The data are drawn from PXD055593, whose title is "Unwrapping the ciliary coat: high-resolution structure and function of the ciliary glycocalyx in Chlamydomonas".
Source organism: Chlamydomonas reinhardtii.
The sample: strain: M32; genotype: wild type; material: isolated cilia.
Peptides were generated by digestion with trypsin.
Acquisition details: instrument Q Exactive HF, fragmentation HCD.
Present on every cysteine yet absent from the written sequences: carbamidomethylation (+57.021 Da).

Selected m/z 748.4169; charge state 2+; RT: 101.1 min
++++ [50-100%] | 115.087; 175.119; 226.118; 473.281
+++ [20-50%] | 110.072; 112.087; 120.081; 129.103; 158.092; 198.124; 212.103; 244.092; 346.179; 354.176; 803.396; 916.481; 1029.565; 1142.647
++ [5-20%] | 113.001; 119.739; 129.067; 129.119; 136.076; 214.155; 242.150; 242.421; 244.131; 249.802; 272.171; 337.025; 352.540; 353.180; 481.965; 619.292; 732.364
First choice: PQQLLLASGDQAVR
Estimated probability: 99%
Other possibilities: none in contention
Theoretical neutral mass: 1494.8154 Da
Intensity explained: 58%
Bonds covered: 8 of 13
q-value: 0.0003
Source protein: NACHT domain-containing protein (CHLRE_17g723450v5, A0A2K3CQG1)
Position in protein: 1293-1306
Organism: Chlamydomonas reinhardtii
Precursor neutral mass: 1494.819 Da
Cleavage: one end was not made by the enzyme
Residues the ladder does not order: P1-Q2, S8-D10, Q11-V13
Annotated peaks: immonium R-NH3 112.087; y1-NH3+ 158.092; y1+ 175.119; a2+ 198.124; internal QL-CO 214.155; b2+ 226.118; internal QL 242.150; internal DQ 244.092; b3+ 354.176; y4+ 473.281; y7+ 732.364; y8+ 803.396; y9+ 916.481; y10+ 1029.565; y11+ 1142.647